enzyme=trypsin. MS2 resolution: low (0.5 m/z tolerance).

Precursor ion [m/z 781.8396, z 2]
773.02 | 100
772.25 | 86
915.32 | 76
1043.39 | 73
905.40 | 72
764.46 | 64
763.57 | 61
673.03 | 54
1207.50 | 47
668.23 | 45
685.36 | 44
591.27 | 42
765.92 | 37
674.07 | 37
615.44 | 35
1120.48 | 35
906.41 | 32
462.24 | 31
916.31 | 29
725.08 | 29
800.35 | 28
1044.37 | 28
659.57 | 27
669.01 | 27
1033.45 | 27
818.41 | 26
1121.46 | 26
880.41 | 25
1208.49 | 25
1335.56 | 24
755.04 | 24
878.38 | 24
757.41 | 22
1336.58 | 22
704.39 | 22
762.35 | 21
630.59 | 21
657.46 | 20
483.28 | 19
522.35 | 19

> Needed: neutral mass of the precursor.
A neutral mass of 1561.665 Da follows from (m/z − 1.00728) × 2.

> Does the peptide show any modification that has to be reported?
Modifications to report: none.

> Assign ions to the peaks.
y5 (685.36), y6 (800.35), y7 (915.32), y8 (1043.39), y10 2+ (615.44), y11 2+ (673.03), b8 (878.38), y4 or y8 2+ (522.35), parent-H2O 2+ (773.02), y7 iso1 (916.31), y8 iso1 (1044.37)

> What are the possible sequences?
1. FADSVKDDYSEMR, 99%

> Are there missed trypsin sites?
Missed sites: 1, after K6.

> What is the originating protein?
KRR1 small subunit processome component homolog (CGI_10024541, K1Q8K9), residues 534 to 546; number of other genes with the same peptide: 3.

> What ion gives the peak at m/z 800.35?
The ion y6 gives the peak at m/z 800.35; it corresponds to the last 6 residues (DYSEMR), charge 1+.

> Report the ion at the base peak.
The peak at m/z 773.02 comes from parent-H2O 2+, that is, the whole peptide after loss of water.